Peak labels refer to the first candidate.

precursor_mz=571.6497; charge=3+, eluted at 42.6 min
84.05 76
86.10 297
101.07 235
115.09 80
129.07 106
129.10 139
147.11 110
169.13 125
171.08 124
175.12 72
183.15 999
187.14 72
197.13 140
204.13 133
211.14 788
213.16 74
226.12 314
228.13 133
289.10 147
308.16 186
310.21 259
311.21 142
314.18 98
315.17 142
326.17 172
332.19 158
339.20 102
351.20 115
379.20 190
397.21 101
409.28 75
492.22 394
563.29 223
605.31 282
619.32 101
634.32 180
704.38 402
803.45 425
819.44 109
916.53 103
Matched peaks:
| m/z | ion |
|---|---|
| 175.12 | y1 +R |
| 619.32 | y5 |
| 819.44 | y7 +TV |
| 129.07 | b2 +AG |
| 228.13 | b3 +V |
| 101.07 | a2 |
| 84.05 | immonium Q-NH3 |
Best hit: AGVAAPVTQVTVQSTQR 0.90
Chemical formula: C72H125N23O25; Bonds covered: 5 of 16; Measured neutral mass: 1711.927 Da
Probable co-eluting peptide: GAPLVVIC(cam)QGK/2 at m/z 571.33, with y1 147.11, y2 204.13, b3 226.12, y3 332.19, b4 339.20, y4 492.22, y5 605.31, y6 704.38, y7 803.45, y8 916.53

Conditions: The sample derives from Felis catus. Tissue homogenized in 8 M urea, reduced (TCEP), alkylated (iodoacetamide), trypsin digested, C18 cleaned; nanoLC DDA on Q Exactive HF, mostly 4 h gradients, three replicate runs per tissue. Sample details: material: brain tissue; health: healthy. The protein sample was treated with trypsin for digestion. Precursors were fragmented using HCD; instrument: Q Exactive HF.